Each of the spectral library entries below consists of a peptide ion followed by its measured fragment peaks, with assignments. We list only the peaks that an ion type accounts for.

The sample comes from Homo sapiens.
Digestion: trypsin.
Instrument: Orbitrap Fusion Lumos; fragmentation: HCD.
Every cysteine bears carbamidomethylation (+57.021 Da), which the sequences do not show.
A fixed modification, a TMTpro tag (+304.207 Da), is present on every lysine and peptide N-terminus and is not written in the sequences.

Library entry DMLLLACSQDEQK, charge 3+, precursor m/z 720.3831
216.098 : 44 "int(SQ)"
232.075 : 41 "int(AC)"
248.070 : 32 "int(CS)"
305.214 : 40 "tag ion"
331.125 : 50 "int(SQD)"
358.118 : 30 "int(CSQ-H2O)"
376.128 : 44 "int(CSQ)"
420.242 : 77 "b1"
451.320 : 447 "y1"
467.252 : 28 "y5-H2O²⁺"
491.155 : 46 "int(CSQD)"
551.282 : 159 "b2"
562.353 : 102 "y2-NH3"
579.379 : 234 "y2"
636.372 : 55 "a3"
664.366 : 568 "b3"
690.411 : 73 "y3-H2O"
708.422 : 172 "y3"
749.455 : 50 "a4"
777.450 : 1000 "b4"
805.438 : 30 "y4-H2O"
823.448 : 258 "y4"
862.539 : 31 "a5"
890.534 : 387 "b5"
934.480 : 55 "y5-NH3"
951.506 : 48 "y5"
961.571 : 329 "b6"
1038.539 : 103 "y6"
1093.607 : 33 "a7"
1121.601 : 43 "b7"
1198.569 : 61 "y7"
1269.606 : 35 "y8"
Certainty: 0.99

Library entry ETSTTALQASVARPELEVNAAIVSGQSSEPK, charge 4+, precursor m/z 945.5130
186.087 : 53 "int(NA)"
451.320 : 64 "y1"
548.373 : 1000 "y2"
604.328 : 95 "b3-H2O"
659.405 : 55 "y3-H2O"
677.416 : 65 "y3"
764.447 : 172 "y4"
810.947 : 163 "b13²⁺"
811.448 : 219 "b13²⁺ iso1"
851.480 : 177 "y5"
895.469 : 76 "b6"
924.498 : 46 "y24³⁺"
980.533 : 56 "b16²⁺"
1008.552 : 82 "b7"
1036.558 : 105 "y7"
1045.058 : 184 "b17²⁺"
1094.592 : 106 "b18²⁺"
1095.093 : 183 "b18²⁺ iso1"
1123.590 : 94 "y8"
1151.613 : 72 "b19²⁺"
1152.115 : 167 "b19²⁺ iso1"
1187.133 : 72 "b20²⁺"
1187.633 : 196 "b20²⁺ iso1"
1222.652 : 272 "y9"
1279.196 : 108 "b22²⁺"
1279.694 : 245 "b22²⁺ iso1"
Certainty: 0.99

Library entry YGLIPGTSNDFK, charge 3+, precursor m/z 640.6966
120.081 : 203 "immonium F"
155.081 : 128 "int(PG)"
238.118 : 60 "int(PGT-H2O)"
256.129 : 105 "int(PGT)"
305.214 : 85 "tag ion"
451.320 : 489 "y1"
468.278 : 115 "b1"
525.299 : 352 "b2"
572.231 : 118 "int(PGTSND)"
576.305 : 51 "y8-H2O²⁺"
576.802 : 58 "y8-NH3²⁺"
585.310 : 167 "y8²⁺"
598.389 : 374 "y2"
610.389 : 263 "a3"
638.383 : 1000 "b3"
713.415 : 155 "y3"
723.472 : 148 "a4"
751.468 : 739 "b4"
827.458 : 113 "y4"
914.489 : 77 "y5"
1072.558 : 44 "y7"
1169.612 : 54 "y8"
Certainty: 0.99